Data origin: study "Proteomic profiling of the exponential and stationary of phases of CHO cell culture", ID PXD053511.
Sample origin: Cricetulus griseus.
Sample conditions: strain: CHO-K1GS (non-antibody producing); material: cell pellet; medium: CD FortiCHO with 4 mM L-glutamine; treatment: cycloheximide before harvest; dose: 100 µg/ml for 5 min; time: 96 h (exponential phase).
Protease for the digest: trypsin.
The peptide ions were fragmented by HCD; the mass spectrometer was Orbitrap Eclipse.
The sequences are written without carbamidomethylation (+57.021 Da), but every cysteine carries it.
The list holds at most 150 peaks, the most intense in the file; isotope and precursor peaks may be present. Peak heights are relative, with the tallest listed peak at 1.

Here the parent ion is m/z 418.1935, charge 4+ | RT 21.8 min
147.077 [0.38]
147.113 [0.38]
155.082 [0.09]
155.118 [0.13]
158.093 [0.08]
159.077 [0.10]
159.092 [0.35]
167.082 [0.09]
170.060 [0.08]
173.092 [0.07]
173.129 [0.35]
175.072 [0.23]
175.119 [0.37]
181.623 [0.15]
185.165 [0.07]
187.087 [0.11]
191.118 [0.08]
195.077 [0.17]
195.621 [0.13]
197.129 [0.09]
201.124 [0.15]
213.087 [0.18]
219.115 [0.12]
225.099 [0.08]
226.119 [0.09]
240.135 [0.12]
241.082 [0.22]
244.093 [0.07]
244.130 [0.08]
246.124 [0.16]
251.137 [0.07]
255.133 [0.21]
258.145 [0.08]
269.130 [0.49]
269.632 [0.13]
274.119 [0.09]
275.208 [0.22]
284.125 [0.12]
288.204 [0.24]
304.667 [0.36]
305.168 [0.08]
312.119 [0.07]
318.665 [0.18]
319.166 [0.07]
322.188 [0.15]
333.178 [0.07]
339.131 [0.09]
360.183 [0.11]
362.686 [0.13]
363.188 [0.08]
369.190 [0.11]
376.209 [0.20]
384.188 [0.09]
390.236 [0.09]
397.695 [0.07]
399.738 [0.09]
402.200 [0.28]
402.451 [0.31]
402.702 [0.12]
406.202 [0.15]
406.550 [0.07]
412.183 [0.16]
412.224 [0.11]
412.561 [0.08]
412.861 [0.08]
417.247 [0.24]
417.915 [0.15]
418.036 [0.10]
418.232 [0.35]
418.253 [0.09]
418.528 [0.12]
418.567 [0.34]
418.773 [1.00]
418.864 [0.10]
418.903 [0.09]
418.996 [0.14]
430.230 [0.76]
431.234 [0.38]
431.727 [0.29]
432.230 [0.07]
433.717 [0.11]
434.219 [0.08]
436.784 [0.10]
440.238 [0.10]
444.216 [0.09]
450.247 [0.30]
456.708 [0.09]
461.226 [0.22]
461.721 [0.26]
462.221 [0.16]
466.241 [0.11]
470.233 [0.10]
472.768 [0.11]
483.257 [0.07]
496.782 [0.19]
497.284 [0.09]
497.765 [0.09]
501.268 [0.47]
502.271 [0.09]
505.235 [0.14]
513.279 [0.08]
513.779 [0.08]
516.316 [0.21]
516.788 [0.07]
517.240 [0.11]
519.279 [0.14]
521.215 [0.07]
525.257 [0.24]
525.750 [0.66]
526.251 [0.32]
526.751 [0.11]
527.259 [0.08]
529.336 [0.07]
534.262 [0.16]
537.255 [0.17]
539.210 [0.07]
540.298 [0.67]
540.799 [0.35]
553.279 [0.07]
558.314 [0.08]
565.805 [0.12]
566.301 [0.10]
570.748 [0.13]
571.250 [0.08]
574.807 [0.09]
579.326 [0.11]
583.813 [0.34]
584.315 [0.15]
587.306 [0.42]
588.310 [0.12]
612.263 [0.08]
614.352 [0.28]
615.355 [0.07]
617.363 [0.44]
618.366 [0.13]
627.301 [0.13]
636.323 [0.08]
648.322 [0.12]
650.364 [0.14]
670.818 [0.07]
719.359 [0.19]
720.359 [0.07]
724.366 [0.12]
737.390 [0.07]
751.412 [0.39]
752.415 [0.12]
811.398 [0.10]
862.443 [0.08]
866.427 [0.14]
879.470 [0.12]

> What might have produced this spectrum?
#1 EEASWQQSHHQFR - secure

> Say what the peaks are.
525.750  y8-NH3^2
587.306  y4
175.119  y1
159.092  imm(W)
526.251  y8-NH3^2 M+1
450.247  y3
461.721  y7-NH3^2
525.257  y8-H2O^2
461.226  y7-H2O^2
241.082  b2-H2O
534.262  y8^2
462.221  y7-NH3^2 M+1
322.188  y2
406.202  y6^2
627.301  y9^2
362.686  y5^2
588.310  y4 M+1
724.366  y5
526.751  y8-NH3^2 M+2
811.398  y6
470.233  y7^2
363.188  y5^2 M+1
158.093  y1-NH3
670.818  y10^2
312.119  b3-H2O
Probable co-eluting peptide: SSSIQHLAPGEK (3+, m/z 418.55): y1 147.113, b2 175.072, y3 333.178, y4 430.230, y5 501.268, y6 614.352, y7 751.412, y8 879.470